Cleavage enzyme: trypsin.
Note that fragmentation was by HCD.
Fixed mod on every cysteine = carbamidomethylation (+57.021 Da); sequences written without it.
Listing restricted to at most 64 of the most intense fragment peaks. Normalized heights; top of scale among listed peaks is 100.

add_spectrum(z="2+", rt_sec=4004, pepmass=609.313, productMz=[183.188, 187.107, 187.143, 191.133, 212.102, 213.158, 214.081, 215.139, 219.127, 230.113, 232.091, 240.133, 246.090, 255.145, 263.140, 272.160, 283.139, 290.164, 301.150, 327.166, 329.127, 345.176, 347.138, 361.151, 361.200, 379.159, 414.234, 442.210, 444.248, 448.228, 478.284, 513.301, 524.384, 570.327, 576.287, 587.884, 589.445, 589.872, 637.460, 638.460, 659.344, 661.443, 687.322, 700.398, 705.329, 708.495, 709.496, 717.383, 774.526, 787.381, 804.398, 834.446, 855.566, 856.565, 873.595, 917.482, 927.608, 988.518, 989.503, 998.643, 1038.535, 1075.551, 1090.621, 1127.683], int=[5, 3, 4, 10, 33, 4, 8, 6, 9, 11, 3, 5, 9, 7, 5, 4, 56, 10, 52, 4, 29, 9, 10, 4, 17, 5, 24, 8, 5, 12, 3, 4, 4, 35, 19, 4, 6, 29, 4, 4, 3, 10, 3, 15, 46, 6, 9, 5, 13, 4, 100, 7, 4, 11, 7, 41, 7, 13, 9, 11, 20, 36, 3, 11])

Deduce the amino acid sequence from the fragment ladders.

Taking the precursor at m/z 609.313 with its charge of 2+, we get a neutral mass of 1216.611 Da.

y ladder as read from the C-terminus, with water plus a proton (19.018) as the base:
y2 361.200: +342.182 = perhaps R + W (order unknown)
y3 448.228: +87.028 = S
y4 576.287: +128.059 = Q
y5 705.329: +129.042 = E
y6 804.398: +99.069 = V
y7 917.482: +113.084 = L/I
y8 988.518: +71.036 = A
y9 1075.551: +87.033 = S
Gap from the last y ion to MH+: 142.07 = tentatively A + A

b-ion series, N-terminus onward, starting at 1.007 (a proton):
b2 230.113: +229.106 = perhaps Q + T (order unknown)
b3 301.150: +71.037 = A
b4 414.234: +113.084 = L/I
b5 513.301: +99.067 = V

These steps get as far as [142.07 Da]SALVEQS[342.182 Da], leaving the gaps open. L stands for leucine or isoleucine, which have the same mass.

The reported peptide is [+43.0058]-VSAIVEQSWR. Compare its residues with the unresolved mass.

142.07: [+43.0058]-V, 142.074 by calculation
342.182: WR, 342.180 by calculation
Its calculated mass is 1216.620 Da, and the precursor gives 1216.611.

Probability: 0.99
Assigned peaks: 212.102 b2-H2O; 213.158 internal-IV; 230.113 b2; 272.160 internal-SAI; 283.139 b3-H2O; 301.150 b3; 361.200 y2; 414.234 b4; 448.228 y3; 513.301 b5; 576.287 y4; 687.322 y5-H2O; 705.329 y5; 804.398 y6; 917.482 y7; 988.518 y8; 1075.551 y9